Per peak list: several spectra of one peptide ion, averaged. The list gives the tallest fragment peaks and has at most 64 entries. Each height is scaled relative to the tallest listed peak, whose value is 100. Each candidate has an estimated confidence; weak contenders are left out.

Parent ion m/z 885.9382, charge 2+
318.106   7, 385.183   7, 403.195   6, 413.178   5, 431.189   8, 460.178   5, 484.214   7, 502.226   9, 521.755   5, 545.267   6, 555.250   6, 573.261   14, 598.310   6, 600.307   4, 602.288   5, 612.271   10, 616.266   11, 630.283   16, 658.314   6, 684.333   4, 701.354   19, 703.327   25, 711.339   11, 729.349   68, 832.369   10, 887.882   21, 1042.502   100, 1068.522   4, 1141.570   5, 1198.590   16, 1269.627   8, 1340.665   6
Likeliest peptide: EMGIAAGVPIEPDSQTR, 99%
Matched intensity: 85% | Bond coverage: 8 of 16 | Order not fixed by the main ion series: E1-G3, P9-I10, P12-R17
Fragment assignments: 318.106 b3, 403.195 a4, 413.178 b4-18, 431.189 b4, 484.214 b5-18, 502.226 b5, 521.755 y9^2+, 545.267 a6, 555.250 b6-18, 573.261 b6, 602.288 a7, 612.271 b7-18, 630.283 b7, 701.354 a8, 703.327 y6, 711.339 b8-18, 729.349 b8, 832.369 y7, 1042.502 y9, 1068.522 b11, 1141.570 y10, 1198.590 y11, 1269.627 y12, 1340.665 y13

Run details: Sample from Zea mays. Method used for fragmentation: CID.